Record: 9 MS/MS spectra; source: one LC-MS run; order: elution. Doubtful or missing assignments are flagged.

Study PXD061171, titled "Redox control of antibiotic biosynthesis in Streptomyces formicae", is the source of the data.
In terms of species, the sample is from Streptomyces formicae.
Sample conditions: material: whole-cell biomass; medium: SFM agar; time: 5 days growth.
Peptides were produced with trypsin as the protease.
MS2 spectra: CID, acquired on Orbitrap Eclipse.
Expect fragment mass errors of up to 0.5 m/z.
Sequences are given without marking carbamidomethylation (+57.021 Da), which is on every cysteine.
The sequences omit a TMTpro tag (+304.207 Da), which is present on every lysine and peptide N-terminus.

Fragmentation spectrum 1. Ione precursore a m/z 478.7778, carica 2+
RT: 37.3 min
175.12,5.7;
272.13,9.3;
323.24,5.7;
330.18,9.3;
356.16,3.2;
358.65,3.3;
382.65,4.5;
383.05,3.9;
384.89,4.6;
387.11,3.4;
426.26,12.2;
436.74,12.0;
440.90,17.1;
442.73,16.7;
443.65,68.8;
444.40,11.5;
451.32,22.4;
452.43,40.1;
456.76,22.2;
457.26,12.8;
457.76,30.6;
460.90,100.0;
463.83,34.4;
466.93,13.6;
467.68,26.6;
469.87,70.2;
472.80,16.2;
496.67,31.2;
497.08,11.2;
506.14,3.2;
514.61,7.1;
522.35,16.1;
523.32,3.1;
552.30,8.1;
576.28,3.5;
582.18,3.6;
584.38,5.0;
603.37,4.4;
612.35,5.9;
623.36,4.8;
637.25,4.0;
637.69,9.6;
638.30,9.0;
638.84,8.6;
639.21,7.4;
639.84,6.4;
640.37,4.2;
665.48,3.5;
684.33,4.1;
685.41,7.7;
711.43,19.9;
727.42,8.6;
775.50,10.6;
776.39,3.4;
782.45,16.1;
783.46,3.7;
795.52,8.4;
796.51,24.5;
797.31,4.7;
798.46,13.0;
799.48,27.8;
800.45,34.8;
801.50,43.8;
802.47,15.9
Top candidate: no peptide assigned

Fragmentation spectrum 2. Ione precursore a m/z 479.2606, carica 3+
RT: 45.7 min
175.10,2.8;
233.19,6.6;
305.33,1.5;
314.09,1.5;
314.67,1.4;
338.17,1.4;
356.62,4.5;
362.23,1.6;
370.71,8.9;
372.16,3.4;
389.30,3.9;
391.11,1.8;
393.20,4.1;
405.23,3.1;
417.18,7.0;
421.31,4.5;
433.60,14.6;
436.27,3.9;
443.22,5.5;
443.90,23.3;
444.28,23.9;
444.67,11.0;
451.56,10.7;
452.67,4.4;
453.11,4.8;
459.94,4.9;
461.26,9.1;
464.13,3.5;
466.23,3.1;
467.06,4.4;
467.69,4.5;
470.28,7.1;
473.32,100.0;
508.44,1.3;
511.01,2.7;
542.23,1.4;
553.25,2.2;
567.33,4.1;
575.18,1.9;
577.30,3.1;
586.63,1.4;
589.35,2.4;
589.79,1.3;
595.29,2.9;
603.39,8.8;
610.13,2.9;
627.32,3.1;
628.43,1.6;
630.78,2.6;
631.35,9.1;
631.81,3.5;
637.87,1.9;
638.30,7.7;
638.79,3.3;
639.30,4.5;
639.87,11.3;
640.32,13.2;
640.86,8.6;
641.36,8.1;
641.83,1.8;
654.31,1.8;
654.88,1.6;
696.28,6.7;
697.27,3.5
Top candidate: QGLHTESFGR
Certainty: low, 60%
Labelled peaks: y1 (175.10) | b4++ (370.71) | y7++ (417.18) | y4 (466.23) | y5 (595.29) | b3 (603.39) | b9++ (631.35) | y6 (696.28) | y6 M+1 (697.27)

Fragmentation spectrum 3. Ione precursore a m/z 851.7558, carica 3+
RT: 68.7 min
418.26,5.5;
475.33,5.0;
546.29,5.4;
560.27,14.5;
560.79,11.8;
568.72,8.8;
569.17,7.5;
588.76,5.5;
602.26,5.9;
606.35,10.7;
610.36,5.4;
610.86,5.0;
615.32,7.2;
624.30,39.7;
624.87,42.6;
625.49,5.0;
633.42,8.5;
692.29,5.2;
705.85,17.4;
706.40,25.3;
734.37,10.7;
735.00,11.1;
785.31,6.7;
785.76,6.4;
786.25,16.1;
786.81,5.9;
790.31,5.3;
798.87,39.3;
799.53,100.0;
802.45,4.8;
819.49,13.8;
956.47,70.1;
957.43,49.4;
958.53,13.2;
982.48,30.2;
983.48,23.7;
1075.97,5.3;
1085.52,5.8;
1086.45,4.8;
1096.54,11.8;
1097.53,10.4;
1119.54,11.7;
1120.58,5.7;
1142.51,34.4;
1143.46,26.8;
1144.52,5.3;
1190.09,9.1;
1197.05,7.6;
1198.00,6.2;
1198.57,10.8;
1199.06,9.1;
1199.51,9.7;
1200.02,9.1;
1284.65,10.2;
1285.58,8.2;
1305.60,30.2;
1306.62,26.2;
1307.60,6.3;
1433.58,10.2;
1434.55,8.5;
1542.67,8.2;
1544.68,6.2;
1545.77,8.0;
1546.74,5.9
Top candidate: no peptide assigned

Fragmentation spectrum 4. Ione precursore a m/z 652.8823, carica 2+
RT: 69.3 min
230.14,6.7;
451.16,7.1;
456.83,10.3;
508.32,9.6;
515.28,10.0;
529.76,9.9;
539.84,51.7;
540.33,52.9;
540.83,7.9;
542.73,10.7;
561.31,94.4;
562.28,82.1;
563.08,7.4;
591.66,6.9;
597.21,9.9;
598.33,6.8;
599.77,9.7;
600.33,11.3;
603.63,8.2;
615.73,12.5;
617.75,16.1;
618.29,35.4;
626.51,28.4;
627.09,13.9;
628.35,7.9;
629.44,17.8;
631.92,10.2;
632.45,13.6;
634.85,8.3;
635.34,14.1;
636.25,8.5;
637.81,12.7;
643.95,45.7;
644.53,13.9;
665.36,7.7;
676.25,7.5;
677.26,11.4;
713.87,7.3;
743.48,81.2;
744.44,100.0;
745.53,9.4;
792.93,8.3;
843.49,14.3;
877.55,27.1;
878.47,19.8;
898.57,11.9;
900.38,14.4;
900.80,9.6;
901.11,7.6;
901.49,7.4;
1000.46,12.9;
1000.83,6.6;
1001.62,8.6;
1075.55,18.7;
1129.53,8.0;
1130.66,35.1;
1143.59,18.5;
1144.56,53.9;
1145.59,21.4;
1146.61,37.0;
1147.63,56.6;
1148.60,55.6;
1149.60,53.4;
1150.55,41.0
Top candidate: no reliable match

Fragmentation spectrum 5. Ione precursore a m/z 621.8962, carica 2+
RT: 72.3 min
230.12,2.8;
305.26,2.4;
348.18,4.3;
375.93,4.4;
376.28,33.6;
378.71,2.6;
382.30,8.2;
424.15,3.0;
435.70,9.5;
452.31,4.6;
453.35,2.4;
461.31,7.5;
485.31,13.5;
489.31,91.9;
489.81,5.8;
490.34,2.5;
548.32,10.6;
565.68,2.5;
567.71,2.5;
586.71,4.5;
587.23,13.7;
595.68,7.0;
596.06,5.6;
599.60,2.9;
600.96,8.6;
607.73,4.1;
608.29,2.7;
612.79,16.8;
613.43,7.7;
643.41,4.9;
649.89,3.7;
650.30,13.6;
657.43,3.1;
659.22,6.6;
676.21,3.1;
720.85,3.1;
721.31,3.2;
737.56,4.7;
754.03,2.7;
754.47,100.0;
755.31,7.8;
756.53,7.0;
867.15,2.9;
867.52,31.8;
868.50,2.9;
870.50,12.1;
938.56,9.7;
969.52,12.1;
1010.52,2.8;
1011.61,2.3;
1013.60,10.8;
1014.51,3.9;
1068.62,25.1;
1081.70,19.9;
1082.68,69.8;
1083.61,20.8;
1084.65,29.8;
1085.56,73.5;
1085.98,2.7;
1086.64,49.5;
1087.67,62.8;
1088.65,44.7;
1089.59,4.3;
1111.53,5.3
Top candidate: AIPGLNVVR
Certainty: fairly high, 90%
Elemental formula: C50[13C]7H100N14[15N]2O14
Backbone bonds with an ion: 7 of 8
Labelled peaks: a1 (348.18) | b1 (376.28) | a2 (461.31) | b2 (489.31) | precursor-H2O++ (612.79) | b4 (643.41) | y6 (657.43) | y7 (754.47) | y7 M+1 (755.31) | y8 (867.52) | y8 M+1 (868.50) | b6 (870.50) | b7 (969.52) | b8 (1068.62)

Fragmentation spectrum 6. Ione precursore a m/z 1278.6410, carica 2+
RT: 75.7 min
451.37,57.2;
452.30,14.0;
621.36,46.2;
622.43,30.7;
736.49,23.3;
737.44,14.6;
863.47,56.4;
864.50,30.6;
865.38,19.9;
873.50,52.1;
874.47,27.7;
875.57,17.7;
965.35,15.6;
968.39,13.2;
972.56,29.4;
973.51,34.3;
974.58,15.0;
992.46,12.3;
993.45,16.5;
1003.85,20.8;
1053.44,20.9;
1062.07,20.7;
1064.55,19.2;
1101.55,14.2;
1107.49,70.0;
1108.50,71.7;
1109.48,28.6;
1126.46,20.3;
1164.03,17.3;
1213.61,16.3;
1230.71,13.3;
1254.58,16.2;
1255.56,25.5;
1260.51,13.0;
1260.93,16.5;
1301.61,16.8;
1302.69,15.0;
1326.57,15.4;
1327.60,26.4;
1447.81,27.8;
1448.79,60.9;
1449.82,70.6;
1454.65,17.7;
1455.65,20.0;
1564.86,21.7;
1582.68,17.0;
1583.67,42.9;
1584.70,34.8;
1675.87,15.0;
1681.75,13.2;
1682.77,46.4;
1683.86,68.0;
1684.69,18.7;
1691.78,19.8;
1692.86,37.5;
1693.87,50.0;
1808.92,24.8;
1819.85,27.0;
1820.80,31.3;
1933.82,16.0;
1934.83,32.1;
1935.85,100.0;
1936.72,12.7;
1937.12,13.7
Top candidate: none found

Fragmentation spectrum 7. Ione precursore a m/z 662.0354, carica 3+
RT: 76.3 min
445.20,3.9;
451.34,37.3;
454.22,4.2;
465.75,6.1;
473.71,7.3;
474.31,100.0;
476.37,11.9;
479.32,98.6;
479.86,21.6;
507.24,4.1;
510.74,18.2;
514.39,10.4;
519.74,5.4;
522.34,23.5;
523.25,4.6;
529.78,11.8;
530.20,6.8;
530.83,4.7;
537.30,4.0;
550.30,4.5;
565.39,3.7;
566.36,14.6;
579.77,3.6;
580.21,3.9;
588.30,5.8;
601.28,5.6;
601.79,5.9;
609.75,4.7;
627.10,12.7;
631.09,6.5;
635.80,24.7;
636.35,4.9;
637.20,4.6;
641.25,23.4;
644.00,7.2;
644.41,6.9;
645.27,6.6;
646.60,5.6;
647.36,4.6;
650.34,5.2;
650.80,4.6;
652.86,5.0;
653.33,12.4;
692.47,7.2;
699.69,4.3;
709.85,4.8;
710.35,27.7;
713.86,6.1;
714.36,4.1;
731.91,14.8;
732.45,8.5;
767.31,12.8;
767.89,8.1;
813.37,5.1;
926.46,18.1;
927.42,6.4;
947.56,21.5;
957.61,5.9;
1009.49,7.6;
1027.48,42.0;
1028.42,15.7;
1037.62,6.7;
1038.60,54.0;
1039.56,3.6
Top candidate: no confident match

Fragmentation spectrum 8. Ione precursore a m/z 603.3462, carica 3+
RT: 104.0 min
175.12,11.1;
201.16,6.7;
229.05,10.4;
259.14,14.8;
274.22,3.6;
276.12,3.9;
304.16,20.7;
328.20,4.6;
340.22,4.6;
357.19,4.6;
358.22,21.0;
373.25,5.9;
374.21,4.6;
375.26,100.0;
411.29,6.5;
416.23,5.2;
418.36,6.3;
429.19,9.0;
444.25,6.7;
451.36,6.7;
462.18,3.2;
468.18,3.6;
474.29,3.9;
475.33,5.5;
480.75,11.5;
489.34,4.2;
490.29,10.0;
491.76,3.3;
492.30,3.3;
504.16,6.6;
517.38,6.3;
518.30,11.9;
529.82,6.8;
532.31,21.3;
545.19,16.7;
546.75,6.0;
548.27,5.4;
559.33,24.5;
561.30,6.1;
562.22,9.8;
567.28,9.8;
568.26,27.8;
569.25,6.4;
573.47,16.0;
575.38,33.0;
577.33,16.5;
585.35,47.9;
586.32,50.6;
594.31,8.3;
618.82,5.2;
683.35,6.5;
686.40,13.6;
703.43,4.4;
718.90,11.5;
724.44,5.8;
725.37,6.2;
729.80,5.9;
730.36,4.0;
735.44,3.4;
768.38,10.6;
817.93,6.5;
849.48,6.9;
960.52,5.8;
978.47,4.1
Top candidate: unknown

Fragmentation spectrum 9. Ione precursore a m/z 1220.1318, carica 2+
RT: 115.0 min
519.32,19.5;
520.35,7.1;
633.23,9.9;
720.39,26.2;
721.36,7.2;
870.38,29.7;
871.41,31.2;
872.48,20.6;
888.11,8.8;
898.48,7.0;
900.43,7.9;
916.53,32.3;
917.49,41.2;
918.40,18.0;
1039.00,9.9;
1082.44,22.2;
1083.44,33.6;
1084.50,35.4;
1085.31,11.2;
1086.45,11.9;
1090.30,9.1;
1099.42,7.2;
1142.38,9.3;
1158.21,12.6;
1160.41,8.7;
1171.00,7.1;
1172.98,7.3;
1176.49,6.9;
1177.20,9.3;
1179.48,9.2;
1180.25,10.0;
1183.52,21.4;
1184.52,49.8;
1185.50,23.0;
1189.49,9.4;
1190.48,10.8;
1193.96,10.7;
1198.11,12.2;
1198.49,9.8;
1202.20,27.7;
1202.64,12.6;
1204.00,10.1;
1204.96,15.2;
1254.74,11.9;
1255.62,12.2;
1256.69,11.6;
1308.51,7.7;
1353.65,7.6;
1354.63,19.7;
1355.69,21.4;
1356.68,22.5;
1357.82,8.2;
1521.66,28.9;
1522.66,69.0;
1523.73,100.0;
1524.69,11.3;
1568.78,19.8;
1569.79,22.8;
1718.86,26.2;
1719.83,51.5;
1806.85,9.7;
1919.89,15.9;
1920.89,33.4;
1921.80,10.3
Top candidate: no peptide assigned